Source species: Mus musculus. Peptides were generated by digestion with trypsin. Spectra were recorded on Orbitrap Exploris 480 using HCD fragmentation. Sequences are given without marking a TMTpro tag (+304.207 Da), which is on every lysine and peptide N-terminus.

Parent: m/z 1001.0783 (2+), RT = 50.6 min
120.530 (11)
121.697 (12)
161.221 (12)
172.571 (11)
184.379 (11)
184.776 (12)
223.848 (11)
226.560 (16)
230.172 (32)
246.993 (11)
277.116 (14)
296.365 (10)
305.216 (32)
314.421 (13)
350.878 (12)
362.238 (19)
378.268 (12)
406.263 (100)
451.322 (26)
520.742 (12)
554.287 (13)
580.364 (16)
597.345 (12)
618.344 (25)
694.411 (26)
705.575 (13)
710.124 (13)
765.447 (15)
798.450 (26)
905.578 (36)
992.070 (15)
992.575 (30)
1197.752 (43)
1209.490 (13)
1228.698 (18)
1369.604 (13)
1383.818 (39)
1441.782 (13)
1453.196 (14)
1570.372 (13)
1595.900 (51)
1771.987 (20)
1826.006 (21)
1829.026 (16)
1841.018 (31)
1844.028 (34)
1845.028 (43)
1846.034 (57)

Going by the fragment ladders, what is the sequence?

The neutral mass of the precursor (m/z 1001.0783, 2+) is 2000.142 Da.

Reading from the C-terminal end, the y series starts at water plus a proton (19.018):
y1 451.322: +432.304 = K(+304.21)
y2 580.364: +129.042 = E
y3 694.411: +114.047 = N
y4 765.447: +71.036 = A
y5 1197.752: +432.305 = K(+304.21)
y(n) 1383.818: +186.066 = a mass that would fit W, or A + D, or E + G
y(n) 1595.900: +212.082 = a mass that would fit D + P
Remainder from the last y ion to MH+: 405.25 = T with the terminal +304.21

b ladder as read from the N-terminus, with a proton (1.007) as the base:
b1 406.263: +405.256 = T with the terminal +304.21
b3 618.344: +212.081 = a mass that would fit D + P

Putting the steps together: T<gap 212.081><gap 186.066>KANEK. This is not a full sequence.

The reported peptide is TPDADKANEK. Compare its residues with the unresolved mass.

PD weighs 212.080, for the gap of 212.081.
AD weighs 186.064, for the gap of 186.066.
The whole peptide comes to 2000.136 Da, against 2000.142 measured.

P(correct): 99%
Fragment assignments: 305.216 is tag ion, 378.268 is a1, 406.263 is b1, 451.322 is y1, 580.364 is y2, 618.344 is b3, 694.411 is y3, 765.447 is y4, 798.450 is y9^2, 992.070 is p-18^2, 992.575 is p-17^2, 1197.752 is y5, 1383.818 is y7, 1595.900 is y9